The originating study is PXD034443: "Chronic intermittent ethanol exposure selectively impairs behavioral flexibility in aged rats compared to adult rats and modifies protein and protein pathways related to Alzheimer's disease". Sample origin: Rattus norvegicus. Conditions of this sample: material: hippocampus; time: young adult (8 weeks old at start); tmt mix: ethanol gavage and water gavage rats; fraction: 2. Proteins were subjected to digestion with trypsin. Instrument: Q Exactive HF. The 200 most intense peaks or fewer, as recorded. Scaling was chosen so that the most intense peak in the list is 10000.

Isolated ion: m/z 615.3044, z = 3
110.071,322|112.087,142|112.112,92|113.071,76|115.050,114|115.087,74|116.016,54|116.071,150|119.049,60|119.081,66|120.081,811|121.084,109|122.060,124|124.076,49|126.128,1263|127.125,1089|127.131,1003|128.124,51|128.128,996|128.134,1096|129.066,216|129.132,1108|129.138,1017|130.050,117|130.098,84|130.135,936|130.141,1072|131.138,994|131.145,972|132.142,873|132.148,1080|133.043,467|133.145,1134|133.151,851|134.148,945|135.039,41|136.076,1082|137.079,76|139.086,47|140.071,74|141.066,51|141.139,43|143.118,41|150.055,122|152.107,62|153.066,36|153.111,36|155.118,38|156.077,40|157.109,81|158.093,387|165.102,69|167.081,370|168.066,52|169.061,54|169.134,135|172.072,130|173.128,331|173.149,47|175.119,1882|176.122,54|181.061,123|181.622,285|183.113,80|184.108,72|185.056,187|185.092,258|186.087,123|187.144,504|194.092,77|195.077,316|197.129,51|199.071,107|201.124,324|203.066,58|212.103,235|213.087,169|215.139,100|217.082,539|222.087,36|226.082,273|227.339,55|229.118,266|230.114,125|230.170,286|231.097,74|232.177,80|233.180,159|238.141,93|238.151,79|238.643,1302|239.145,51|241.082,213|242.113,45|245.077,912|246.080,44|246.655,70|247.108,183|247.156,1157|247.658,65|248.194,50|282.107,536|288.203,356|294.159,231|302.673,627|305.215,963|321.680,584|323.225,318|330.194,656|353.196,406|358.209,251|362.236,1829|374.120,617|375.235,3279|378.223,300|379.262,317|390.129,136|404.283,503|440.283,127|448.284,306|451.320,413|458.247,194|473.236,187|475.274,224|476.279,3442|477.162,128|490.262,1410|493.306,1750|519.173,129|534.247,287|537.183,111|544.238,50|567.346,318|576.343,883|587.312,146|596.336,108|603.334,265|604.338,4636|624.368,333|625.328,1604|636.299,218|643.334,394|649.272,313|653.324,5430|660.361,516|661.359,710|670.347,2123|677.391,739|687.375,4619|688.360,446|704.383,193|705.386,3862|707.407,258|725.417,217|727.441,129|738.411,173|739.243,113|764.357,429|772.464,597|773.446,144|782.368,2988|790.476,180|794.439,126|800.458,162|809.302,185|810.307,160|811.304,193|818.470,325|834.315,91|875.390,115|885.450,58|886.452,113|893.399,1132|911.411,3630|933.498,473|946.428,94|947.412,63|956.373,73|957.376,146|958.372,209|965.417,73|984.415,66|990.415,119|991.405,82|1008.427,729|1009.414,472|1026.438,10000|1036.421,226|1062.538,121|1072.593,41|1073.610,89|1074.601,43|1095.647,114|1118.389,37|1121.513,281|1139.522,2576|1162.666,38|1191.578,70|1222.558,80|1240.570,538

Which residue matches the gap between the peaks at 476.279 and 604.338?
Delta = 128.059; match: glutamine (Q) (residue mass 128.059).

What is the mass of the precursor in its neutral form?
In daltons, 1842.891, from (m/z − 1.00728) × 3.

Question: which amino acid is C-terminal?
Residue: arginine (R).

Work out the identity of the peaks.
[(112.087, "imm(R-NH3)"), (126.128, "reporter ion"), (127.125, "reporter ion"), (127.131, "reporter ion"), (128.124, "reporter ion"), (128.128, "reporter ion"), (128.134, "reporter ion"), (129.132, "reporter ion"), (129.138, "reporter ion"), (130.135, "reporter ion"), (130.141, "reporter ion"), (131.138, "reporter ion"), (131.145, "reporter ion"), (132.142, "reporter ion"), (132.148, "reporter ion"), (133.145, "reporter ion"), (133.151, "reporter ion"), (134.148, "reporter ion"), (136.076, "imm(Y)"), (137.079, "imm(Y) iso1"), (157.109, "y1-H2O"), (158.093, "y1-NH3"), (173.128, "int(SI-CO)"), (175.119, "y1"), (176.122, "y1 iso1"), (183.113, "int(SI-H2O)"), (185.056, "int(DS-H2O)"), (187.144, "int(TI-CO)"), (197.129, "int(TI-H2O)"), (201.124, "int(SI)"), (203.066, "int(DS)"), (212.103, "int(QT-H2O)"), (215.139, "int(TI)"), (217.082, "int(DE-CO)"), (229.118, "int(ID)"), (230.114, "int(QT)"), (245.077, "int(DE)"), (246.080, "int(DE) iso1"), (288.203, "y2"), (305.215, "tag ion"), (358.209, "y3-NH3"), (362.236, "b1"), (374.120, "int(DEE)"), (375.235, "y3"), (448.284, "a2"), (473.236, "y4-NH3"), (476.279, "b2"), (490.262, "y4"), (537.183, "int(DEEY)"), (576.343, "a3"), (587.312, "b3-NH3"), (604.338, "b3"), (636.299, "y5-NH3"), (653.324, "y5"), (677.391, "a4"), (687.375, "b4-H2O"), (688.360, "b4-NH3"), (705.386, "b4"), (764.357, "y6-H2O"), (782.368, "y6"), (790.476, "a5"), (800.458, "b5-H2O"), (818.470, "b5"), (893.399, "y7-H2O"), (911.411, "y7"), (933.498, "b6"), (1008.427, "y8-H2O"), (1009.414, "y8-NH3"), (1026.438, "y8"), (1062.538, "b7"), (1121.513, "y9-H2O"), (1139.522, "y9"), (1191.578, "b8"), (1222.558, "y10-H2O"), (1240.570, "y10")]

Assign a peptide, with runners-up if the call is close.
[TMTpro]-GNQTIDEEYDSIR
Confidence: 0.99